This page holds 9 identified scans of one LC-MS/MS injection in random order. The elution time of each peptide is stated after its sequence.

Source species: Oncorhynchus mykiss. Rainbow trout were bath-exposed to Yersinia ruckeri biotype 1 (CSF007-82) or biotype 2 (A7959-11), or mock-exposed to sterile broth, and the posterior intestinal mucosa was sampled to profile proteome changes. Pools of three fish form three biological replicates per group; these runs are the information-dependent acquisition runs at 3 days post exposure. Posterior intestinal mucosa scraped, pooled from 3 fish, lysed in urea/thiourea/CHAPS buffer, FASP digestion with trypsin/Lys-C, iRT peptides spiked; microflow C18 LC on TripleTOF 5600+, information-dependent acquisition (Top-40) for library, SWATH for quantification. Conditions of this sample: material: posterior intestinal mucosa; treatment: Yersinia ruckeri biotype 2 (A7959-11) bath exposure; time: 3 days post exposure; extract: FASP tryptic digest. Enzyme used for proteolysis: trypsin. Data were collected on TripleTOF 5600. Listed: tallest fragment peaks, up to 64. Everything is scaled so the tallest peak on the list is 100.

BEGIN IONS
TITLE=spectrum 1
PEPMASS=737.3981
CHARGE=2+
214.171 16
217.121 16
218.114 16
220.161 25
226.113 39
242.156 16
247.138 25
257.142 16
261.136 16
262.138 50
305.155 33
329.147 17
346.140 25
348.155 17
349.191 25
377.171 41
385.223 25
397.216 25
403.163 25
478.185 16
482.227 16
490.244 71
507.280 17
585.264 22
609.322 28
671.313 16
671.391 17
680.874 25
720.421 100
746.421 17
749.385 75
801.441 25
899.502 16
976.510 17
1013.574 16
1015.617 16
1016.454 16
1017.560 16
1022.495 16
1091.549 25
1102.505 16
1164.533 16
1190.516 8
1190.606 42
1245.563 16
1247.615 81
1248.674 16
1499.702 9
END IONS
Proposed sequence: IIGVDINPDKFDK
Estimated probability: 99%
Ions assigned: 262.138 (y2) | 749.385 (y6) | 976.510 (y8) | 1091.549 (y9) | 1190.606 (y10) | 1247.615 (y11)
Eluted at 53.8 min

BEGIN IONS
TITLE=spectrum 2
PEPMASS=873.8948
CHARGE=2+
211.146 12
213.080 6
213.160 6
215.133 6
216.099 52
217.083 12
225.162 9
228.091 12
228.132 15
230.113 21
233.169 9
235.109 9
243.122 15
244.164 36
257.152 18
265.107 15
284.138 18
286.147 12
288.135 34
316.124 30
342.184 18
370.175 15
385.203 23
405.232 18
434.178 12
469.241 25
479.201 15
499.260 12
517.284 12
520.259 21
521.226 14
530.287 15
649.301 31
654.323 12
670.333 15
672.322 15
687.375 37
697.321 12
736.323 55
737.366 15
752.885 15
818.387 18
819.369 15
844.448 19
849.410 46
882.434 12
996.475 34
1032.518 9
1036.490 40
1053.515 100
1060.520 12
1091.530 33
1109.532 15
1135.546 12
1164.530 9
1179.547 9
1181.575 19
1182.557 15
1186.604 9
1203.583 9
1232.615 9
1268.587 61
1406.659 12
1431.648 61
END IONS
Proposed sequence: WEYSQGFISEDMVR
Estimated probability: 99%
Ions assigned: 216.099 (internal SQ) | 217.083 (internal SE) | 288.135 (a2) | 316.124 (b2) | 405.232 (y3) | 479.201 (b3) | 520.259 (y4) | 649.301 (y5) | 736.323 (y6) | 849.410 (y7) | 996.475 (y8) | 1036.490 (y9-NH3) | 1053.515 (y9) | 1164.530 (y10-NH3) | 1181.575 (y10) | 1268.587 (y11) | 1431.648 (y12)
Eluted at 66.1 min

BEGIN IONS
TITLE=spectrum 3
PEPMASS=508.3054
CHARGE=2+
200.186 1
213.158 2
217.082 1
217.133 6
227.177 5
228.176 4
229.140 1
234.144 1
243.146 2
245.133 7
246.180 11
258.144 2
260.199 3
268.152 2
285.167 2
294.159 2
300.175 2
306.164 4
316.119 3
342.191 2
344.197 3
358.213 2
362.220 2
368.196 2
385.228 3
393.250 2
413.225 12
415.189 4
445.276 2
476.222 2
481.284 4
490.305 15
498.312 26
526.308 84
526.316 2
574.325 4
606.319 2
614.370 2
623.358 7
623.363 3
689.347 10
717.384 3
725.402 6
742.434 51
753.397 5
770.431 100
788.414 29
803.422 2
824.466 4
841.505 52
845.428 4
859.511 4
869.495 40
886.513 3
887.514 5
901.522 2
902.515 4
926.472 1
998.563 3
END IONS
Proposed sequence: RQGAIPFVK
Estimated probability: 99%
Ions assigned: 246.180 (y2) | 285.167 (b2) | 342.191 (b3) | 344.197 (internal PFV) | 358.213 (internal IPF) | 385.228 (a4) | 393.250 (y3) | 413.225 (b4) | 490.305 (y4) | 498.312 (a5) | 526.308 (b5) | 623.363 (b6) | 742.434 (a7) | 753.397 (b7-NH3) | 770.431 (b7) | 841.505 (a8) | 859.511 (y8) | 869.495 (b8)
Eluted at 38.2 min

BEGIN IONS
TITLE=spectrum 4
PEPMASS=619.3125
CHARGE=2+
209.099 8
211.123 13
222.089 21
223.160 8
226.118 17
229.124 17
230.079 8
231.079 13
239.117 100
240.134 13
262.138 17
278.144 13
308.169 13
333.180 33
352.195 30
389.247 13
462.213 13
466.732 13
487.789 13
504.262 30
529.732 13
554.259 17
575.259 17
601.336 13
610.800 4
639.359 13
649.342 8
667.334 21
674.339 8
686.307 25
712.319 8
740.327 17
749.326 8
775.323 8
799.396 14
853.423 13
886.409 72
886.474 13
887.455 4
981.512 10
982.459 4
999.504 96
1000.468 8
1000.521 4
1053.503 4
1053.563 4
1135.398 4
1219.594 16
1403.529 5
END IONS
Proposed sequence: THLSLSHEADK
Estimated probability: 99%
Ions assigned: 239.117 (b2) | 262.138 (y2) | 333.180 (y3) | 352.195 (b3) | 462.213 (y4) | 610.800 (p-NH3 2+) | 686.307 (y6) | 799.396 (y7) | 886.409 (y8) | 981.512 (y9-H2O) | 982.459 (y9-NH3) | 999.504 (y9)
Eluted at 19.3 min

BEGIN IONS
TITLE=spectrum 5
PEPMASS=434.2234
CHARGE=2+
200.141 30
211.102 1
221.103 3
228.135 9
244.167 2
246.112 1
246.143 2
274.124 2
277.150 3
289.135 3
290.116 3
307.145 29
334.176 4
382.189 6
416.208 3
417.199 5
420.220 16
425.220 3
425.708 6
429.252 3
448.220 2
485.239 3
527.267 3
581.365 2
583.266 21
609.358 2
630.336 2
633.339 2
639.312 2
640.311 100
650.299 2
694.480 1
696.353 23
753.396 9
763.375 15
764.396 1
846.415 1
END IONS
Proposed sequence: NLGYIC(cam)K
Estimated probability: 95%
Ions assigned: 200.141 (a2) | 228.135 (b2) | 274.124 (internal IC(cam)) | 289.135 (y2-H2O) | 290.116 (y2-NH3) | 307.145 (y2) | 334.176 (internal LGY) | 425.220 (p-H2O 2+) | 425.708 (p-NH3 2+) | 448.220 (b4) | 640.311 (y5) | 753.396 (y6)
Eluted at 33.3 min

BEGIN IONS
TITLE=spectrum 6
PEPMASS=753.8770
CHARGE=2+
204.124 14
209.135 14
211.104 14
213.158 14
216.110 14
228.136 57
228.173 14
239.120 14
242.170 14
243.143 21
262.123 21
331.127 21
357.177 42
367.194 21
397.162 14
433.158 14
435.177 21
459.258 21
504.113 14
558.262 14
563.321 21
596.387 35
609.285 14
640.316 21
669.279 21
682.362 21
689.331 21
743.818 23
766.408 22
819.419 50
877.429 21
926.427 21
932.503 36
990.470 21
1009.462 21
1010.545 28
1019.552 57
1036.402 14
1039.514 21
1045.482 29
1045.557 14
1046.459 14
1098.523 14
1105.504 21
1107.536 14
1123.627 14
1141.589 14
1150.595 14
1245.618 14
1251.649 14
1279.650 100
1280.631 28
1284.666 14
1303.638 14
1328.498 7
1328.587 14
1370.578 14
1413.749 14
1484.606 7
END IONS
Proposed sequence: NLEMSIHTLTYGK
Estimated probability: 90%
Ions assigned: 211.104 (b2-NH3) | 228.136 (b2) | 357.177 (b3) | 367.194 (y3) | 563.321 (y5-H2O) | 640.316 (y11 2+) | 926.427 (b8) | 932.503 (y8) | 1019.552 (y9) | 1039.514 (b9) | 1150.595 (y10) | 1279.650 (y11) | 1303.638 (b11)
Eluted at 54.7 min

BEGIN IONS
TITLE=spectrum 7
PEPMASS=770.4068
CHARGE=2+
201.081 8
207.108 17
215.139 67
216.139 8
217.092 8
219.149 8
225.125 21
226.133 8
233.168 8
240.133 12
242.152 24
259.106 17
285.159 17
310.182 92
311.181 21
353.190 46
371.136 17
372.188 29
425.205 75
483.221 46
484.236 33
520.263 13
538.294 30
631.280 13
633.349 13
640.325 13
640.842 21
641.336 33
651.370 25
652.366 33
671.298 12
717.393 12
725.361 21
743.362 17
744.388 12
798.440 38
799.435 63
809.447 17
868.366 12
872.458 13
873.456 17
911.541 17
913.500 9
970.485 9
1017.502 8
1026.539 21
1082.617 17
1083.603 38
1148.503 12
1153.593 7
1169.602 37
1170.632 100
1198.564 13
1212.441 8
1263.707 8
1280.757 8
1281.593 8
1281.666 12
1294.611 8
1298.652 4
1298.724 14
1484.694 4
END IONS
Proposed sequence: ELQSGNIFLLDYK
Estimated probability: 99%
Ions assigned: 215.139 (a2) | 225.125 (b2-H2O) | 259.106 (internal SGN) | 285.159 (internal GNI) | 310.182 (y2) | 353.190 (b3-H2O) | 372.188 (internal SGNI) | 425.205 (y3) | 538.294 (y4) | 633.349 (y5-H2O) | 640.325 (y11-H2O 2+) | 640.842 (y11-NH3 2+) | 651.370 (y5) | 725.361 (b7-NH3) | 798.440 (y6) | 911.541 (y7) | 1169.602 (y10)
Eluted at 70.8 min

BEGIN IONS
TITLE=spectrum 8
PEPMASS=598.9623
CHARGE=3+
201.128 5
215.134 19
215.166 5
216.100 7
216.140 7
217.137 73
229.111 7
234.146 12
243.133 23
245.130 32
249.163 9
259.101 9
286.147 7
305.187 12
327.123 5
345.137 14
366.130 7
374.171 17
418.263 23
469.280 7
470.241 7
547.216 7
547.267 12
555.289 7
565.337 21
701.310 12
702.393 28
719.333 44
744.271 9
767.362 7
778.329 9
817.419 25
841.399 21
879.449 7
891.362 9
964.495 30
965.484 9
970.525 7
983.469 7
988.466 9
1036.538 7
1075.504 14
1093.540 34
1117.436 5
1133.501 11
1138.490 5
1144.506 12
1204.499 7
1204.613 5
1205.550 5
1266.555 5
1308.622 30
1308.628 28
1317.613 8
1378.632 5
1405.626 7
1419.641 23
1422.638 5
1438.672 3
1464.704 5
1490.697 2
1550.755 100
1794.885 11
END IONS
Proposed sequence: LMLESQEFDHFLASK
Estimated probability: 99%
Ions assigned: 217.137 (a2) | 234.146 (y2) | 243.133 (internal LE) | 245.130 (b2) | 305.187 (y3) | 418.263 (y4) | 547.267 (y9 2+) | 565.337 (y5) | 702.393 (y6) | 719.333 (y12 2+) | 767.362 (y13-NH3 2+) | 817.419 (y7) | 841.399 (y14 2+) | 964.495 (y8) | 1075.504 (y9-H2O) | 1093.540 (y9) | 1308.622 (y11) | 1419.641 (y12-H2O) | 1490.697 (b12) | 1550.755 (y13) | 1794.885 (p)
Eluted at 67.6 min

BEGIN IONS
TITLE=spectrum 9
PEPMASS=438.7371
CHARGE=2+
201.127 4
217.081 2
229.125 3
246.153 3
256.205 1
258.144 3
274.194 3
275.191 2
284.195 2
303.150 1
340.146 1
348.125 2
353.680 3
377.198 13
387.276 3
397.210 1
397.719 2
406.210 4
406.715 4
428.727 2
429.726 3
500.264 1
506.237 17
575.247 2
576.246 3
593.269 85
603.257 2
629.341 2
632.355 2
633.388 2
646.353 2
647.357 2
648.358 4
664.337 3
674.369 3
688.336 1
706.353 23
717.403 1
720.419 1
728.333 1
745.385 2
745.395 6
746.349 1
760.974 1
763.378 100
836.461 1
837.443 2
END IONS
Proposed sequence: LGLSEMAR
Estimated probability: 90%
Ions assigned: 217.081 (internal SE) | 246.153 (y2) | 256.205 (a3) | 258.144 (internal GLS) | 284.195 (b3) | 353.680 (y6 2+) | 377.198 (y3) | 429.726 (p-H2O 2+) | 500.264 (b5) | 506.237 (y4) | 576.246 (y5-NH3) | 593.269 (y5) | 688.336 (y6-H2O) | 706.353 (y6) | 746.349 (y7-NH3) | 763.378 (y7)
Eluted at 40.6 min